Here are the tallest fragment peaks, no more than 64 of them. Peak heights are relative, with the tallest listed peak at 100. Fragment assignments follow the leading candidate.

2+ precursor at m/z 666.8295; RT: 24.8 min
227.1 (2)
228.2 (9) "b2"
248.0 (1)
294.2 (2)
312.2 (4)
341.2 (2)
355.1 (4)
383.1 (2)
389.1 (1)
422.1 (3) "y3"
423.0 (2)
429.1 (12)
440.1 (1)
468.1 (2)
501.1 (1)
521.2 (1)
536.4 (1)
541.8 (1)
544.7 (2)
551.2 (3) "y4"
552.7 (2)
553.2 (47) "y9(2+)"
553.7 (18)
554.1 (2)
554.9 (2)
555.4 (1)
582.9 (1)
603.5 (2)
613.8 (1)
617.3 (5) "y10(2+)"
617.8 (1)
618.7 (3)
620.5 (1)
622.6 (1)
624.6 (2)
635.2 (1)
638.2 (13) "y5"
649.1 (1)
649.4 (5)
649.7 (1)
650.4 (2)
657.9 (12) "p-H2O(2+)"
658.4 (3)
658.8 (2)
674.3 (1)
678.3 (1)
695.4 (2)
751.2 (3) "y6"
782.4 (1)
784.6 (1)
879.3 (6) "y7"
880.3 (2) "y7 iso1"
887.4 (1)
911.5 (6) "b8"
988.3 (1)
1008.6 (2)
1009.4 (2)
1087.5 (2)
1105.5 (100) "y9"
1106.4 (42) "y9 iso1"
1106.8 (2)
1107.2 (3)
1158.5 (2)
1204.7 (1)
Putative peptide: VKPEQLSESC(+57.02)R
Confidence: 0.99
Modifications: carbamidomethylation on C10
Molecular formula: C54H93N17O20S
Theoretical neutral mass: 1331.6503 Da
Precursor mass error: -4.4 ppm
Backbone bonds with an ion: 7 of 10
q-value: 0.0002
Observed mass: 1331.644 Da
Residues the ladder does not order: P3-E4, S9-R11

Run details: Organism(s): Prymnesium parvum. Protein digestion was performed with trypsin. Instrument: Orbitrap Fusion (fragmentation by CID). Expect fragment mass errors of up to 0.5 m/z.